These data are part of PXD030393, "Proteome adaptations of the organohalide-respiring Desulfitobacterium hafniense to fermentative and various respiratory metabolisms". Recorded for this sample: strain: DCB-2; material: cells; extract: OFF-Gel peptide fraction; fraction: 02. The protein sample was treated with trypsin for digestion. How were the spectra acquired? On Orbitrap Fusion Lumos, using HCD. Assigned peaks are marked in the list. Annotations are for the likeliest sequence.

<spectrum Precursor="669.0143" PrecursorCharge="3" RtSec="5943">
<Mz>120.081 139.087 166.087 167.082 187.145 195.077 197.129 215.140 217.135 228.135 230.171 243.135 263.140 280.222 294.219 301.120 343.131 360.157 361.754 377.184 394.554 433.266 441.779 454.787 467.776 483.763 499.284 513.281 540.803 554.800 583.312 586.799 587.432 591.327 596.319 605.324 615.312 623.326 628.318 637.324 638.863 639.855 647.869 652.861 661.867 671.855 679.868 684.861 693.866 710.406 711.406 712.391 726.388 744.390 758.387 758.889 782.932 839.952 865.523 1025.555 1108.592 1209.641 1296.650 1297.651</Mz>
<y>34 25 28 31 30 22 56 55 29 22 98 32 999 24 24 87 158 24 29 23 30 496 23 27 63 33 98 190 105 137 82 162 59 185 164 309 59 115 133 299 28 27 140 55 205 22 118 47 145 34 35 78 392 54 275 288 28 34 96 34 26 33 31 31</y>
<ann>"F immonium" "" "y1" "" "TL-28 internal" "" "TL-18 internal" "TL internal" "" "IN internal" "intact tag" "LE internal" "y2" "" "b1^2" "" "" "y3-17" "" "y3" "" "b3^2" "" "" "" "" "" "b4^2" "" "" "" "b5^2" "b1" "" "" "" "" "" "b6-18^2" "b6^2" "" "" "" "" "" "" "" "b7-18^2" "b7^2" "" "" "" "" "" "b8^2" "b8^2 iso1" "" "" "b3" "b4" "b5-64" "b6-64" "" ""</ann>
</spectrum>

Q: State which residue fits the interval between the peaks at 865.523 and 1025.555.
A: That is a gap of 160.032, so it matches cysteine (C) with carbamidomethylation (residue mass 160.031).

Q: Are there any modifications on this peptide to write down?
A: Yes. To be listed: a TMT 6/10/11-plex tag on the N-terminus, a TMT 6/10/11-plex tag on K1, carbamidomethylation on C4 and oxidation on M5.

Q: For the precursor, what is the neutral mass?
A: 2004.021 Da. Working: subtract the proton mass 1.00728 from the m/z, then multiply by 3.

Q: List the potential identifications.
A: [TMT6plex]-K[TMT6plex]YDC[Carbamidomethyl]M[Oxidation]TLEINPF
Estimated probability: 0.99
Alternatives: nothing close